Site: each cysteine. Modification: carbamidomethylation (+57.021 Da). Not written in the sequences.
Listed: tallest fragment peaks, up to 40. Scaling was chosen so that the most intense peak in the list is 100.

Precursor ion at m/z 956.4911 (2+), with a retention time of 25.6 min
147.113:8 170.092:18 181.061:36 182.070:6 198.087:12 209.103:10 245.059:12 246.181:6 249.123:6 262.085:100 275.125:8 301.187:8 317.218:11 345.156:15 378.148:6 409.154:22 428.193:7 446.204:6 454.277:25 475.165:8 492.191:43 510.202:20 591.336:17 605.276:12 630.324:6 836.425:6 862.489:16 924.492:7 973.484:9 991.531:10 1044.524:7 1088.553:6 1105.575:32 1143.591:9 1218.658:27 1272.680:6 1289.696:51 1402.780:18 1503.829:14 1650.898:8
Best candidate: NM[+15.9949]FTIALNEGTLHHAVK (0.99)
Modifications: oxidation on M2; Monoisotopic mass: 1910.9673 Da; Mass error: +0.2 ppm; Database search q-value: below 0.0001; Species: Aliivibrio salmonicida; Neutral mass: 1910.968 Da; Order taken from the database: N1-M2, G10-L12
Fragment annotation:
  147.113 y1
  198.087 b2-CH4SO
  209.103 HA internal
  245.059 b2-NH3
  246.181 y2
  249.123 FT internal
  262.085 b2
  275.125 HH internal
  317.218 y3
  345.156 b3-CH4SO
  409.154 b3
  446.204 b4-CH4SO
  454.277 y4
  492.191 b4-H2O
  510.202 b4
  591.336 y5
  605.276 b5-H2O
  630.324 b6-CH4SO
  862.489 y8
  924.492 parent-CH4SO^2
  991.531 y9
  1088.553 y10-NH3
  1105.575 y10
  1218.658 y11
  1272.680 y12-NH3
  1289.696 y12
  1402.780 y13
  1503.829 y14
  1650.898 y15

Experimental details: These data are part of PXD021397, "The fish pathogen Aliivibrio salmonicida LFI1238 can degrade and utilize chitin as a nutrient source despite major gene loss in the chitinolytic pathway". This sample is of Aliivibrio salmonicida LFI1238 origin. Sample details: strain: LFI1238; medium: minimal medium with 1% beta-chitin as sole carbon source; time: mid-exponential phase. Peptides were produced with trypsin as the protease. MS/MS on Q Exactive, fragmentation by HCD.